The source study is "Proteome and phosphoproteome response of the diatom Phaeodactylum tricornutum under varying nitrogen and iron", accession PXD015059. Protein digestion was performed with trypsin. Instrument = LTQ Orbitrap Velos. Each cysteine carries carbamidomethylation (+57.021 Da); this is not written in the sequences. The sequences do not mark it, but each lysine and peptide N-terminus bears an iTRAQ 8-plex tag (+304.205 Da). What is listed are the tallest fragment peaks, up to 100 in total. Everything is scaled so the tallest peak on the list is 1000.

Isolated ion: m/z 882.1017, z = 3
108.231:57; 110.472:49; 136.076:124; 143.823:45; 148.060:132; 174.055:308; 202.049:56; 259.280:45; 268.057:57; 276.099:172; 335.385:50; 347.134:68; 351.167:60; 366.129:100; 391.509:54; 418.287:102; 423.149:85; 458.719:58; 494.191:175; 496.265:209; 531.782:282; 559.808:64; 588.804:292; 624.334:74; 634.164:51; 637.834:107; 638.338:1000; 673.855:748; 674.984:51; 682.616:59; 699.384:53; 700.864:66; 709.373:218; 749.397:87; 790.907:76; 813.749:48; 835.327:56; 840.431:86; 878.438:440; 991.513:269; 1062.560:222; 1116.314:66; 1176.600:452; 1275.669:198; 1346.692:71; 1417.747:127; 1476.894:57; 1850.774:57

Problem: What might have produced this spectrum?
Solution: LSDEEIANVAAYVLASAEAGW[Dioxidation]E, 90%

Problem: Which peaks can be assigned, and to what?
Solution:
* 1176.600 = b8
* 878.438 = b5
* 991.513 = b6
* 1062.560 = b7
* 1275.669 = b9
* 494.191 = y4
* 148.060 = y1
* 1417.747 = b11
* 136.076 = immonium Y
* 366.129 = y2
* 749.397 = b4
* 423.149 = y3
* 347.134 = int(AGW[Dioxidation])

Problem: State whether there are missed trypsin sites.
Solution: None were missed.

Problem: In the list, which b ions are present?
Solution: b4, b5, b6, b7, b8, b9 and b11.